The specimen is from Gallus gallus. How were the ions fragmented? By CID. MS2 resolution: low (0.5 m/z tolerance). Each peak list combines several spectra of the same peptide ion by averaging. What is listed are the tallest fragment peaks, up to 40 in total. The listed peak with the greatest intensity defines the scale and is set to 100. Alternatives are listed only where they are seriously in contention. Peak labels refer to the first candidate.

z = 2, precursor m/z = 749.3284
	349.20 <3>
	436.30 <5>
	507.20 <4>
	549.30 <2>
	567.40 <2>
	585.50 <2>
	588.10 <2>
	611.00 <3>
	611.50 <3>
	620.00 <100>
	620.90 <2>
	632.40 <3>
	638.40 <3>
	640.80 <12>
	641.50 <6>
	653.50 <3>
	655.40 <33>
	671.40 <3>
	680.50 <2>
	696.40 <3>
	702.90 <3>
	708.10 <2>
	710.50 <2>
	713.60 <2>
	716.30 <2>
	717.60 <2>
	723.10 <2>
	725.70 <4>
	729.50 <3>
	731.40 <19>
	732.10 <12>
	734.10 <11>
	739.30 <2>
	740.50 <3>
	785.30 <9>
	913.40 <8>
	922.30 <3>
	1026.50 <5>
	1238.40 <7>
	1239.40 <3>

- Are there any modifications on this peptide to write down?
  Yes, the following: oxidation on M8.

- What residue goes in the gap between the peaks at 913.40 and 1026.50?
  Gap of 113.10 observed, consistent with residue mass 113.08 for leucine or isoleucine (L/I).

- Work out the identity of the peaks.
  349.20  y3
436.30  y4
507.20  y5
638.40  y6
785.30  y7
913.40  y8
1026.50  y9
620.00  y11^2
655.40  y12^2
567.40  b6-H2O
696.40  b7-NH3
740.50  p-H2O^2

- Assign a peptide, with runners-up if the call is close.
    STAPDLQM[Oxidation]MASACR, high, 85%
  STAPDLQMM[Oxidation]ASACR, very low, 10%

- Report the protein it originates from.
  Vitellogenin-1 (VTG1, P87498), residues 597 to 610.